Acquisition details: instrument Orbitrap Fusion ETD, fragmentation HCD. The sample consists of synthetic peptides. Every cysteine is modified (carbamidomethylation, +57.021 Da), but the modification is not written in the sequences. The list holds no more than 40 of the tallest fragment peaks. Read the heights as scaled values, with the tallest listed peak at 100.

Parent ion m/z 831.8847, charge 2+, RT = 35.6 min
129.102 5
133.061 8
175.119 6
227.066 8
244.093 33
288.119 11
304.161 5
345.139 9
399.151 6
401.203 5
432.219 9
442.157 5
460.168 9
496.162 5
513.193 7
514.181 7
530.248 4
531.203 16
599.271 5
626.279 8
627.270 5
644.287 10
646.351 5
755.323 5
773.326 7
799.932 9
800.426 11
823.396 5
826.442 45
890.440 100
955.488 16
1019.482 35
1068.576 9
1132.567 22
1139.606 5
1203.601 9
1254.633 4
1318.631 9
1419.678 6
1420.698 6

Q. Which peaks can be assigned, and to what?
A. 175.119: y1 +R, 304.161: y2 +E, 432.219: y3 +Q, 646.351: y5 +TL, 890.440: y7 +PM[Oxidation], 1019.482: y8 +E, 1132.567: y9 +L, 1203.601: y10 +A, 1318.631: y11 +D, 1419.678: y12 +T, 244.093: b2 +DQ, 345.139: b3 +T, 460.168: b4 +D, 531.203: b5 +A, 644.287: b6 +L, 773.326: b7 +E, 826.442: y7-CH4SO, 955.488: y8-CH4SO, 1068.576: y9-CH4SO, 1139.606: y10-CH4SO, 1254.633: y11-CH4SO, 227.066: b2-NH3, 442.157: b4-H2O, 513.193: b5-H2O, 514.181: b5-NH3, 626.279: b6-H2O, 755.323: b7-H2O, 288.119: internal-TDA, 401.203: internal-TDAL, 1420.698: y12 M+1

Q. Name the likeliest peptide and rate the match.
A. DQTDALEPM[Oxidation]TLQER
Confidence: secure, 99%

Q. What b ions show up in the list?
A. b2, b3, b4, b5, b6 and b7.

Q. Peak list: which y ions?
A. y1, y2, y3, y5, y7, y8, y9, y10, y11 and y12.

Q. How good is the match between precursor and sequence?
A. Error in ppm: -1.1 (calculated m/z 831.8856).